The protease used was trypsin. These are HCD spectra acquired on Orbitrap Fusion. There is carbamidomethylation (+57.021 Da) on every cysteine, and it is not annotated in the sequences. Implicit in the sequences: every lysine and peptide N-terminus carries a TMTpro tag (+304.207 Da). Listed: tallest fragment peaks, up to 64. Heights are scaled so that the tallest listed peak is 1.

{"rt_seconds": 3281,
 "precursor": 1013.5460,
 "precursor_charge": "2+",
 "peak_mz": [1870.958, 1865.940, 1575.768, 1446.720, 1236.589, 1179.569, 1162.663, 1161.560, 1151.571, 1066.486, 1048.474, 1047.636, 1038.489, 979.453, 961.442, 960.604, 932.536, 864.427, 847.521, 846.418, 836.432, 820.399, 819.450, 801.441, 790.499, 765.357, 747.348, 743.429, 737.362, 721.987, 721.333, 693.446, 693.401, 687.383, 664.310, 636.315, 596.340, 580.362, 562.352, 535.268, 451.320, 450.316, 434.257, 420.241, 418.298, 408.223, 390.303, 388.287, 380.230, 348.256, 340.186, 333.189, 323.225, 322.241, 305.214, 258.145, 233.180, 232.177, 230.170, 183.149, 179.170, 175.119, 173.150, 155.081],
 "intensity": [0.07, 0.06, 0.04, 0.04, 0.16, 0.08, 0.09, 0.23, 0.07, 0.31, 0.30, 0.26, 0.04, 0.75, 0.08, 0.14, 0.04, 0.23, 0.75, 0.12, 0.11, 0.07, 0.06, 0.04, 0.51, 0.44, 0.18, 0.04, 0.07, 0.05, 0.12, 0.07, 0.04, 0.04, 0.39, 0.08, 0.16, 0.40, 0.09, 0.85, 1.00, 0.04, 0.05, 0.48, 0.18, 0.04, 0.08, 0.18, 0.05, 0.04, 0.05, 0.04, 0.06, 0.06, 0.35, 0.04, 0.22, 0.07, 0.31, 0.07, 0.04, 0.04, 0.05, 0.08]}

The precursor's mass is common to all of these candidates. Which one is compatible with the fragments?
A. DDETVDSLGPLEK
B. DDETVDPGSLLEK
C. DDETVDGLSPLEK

It is A, DDETVDSLGPLEK. How many b and y ions match? 19 for A, 13 for B and 15 for C.

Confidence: 99%
Assignments: 451.320 (y1) | 535.268 (b2) | 979.453 (b6) | 847.521 (y5) | 790.499 (y4) | 420.241 (b1) | 765.357 (b4) | 580.362 (y2) | 664.310 (b3) | 305.214 (whole tag) | 1066.486 (b7) | 1048.474 (b7-H2O) | 1047.636 (y7) | 864.427 (b5) | 1161.560 (b8-H2O) | 747.348 (b4-H2O) | 1236.589 (b9) | 960.604 (y6) | 846.418 (b5-H2O) | 836.432 (a5) | 562.352 (y2-H2O) | 1162.663 (y8) | 636.315 (a3) | 1179.569 (b8) | 961.442 (b6-H2O) | 155.081 (int. GP) | 693.446 (y3) | 737.362 (a4) | 1151.571 (a8) | 340.186 (int. PLE) | 1038.489 (a7) | 1446.720 (b11) | 1575.768 (b12) | 258.145 (int. SLG)